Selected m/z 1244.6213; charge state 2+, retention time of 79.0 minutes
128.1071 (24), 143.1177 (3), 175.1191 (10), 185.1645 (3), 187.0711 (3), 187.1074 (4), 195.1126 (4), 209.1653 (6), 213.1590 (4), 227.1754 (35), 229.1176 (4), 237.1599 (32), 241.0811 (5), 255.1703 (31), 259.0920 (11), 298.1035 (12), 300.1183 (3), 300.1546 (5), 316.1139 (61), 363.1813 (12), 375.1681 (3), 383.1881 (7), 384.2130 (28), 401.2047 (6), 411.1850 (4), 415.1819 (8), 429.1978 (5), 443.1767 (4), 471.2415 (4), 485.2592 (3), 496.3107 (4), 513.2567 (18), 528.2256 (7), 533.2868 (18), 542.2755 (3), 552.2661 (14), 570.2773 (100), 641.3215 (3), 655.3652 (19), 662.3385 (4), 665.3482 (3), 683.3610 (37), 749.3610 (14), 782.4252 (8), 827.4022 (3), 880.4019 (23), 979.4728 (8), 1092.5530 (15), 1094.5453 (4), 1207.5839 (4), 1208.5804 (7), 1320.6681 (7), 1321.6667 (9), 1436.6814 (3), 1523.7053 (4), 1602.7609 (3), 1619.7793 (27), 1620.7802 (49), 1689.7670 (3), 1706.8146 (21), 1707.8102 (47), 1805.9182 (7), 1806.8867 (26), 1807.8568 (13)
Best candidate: [+42.0106]-LVEEGIVSPSDLDLVMSEGLGMR, fairly high, 90%
Theoretical neutral mass: 2487.2237 Da | Error: +1.8 ppm | Cleavages seen: 16 of 22 | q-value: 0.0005 | From protein: Lambda-crystallin homolog (CRYL1, Q9Y2S2) | Location: 209-231 | Residues the ladder does not order: L1-V2, P9-D11, S17-E18, G19-L20, G21-M22
Peak identities:
570.2773 b5
316.1139 internal EEG
1620.7802 y15 isotope
683.3610 b6
227.1754 a2
237.1599 b2-H2O
255.1703 b2
384.2130 b3
1619.7793 y15
128.1071 a1
880.4019 y8
1706.8146 y16
655.3652 a6
513.2567 b4
533.2868 y5
1092.5530 y10
749.3610 y7
552.2661 b5-H2O
363.1813 y3
298.1035 internal EEG-H2O
259.0920 internal EE
175.1191 y1
1321.6667 y12 isotope
979.4728 y9
415.1819 internal VEEG
782.4252 b7
1320.6681 y12
429.1978 internal EEGI
241.0811 internal EE-H2O
300.1546 internal EGI
1207.5839 y11
187.1074 internal VS
229.1176 internal VE
213.1590 internal IV
665.3482 b6-H2O
300.1183 internal PSD
1602.7609 y15-NH3
485.2592 a4
187.0711 internal EG
185.1645 internal IV-CO

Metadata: Material from Homo sapiens was analysed. The sample: run type: fraction series; material: kidney cortex biopsy, pooled; fraction: gel slice 16. Enzymatic digestion was performed using trypsin. Run on Q Exactive HF.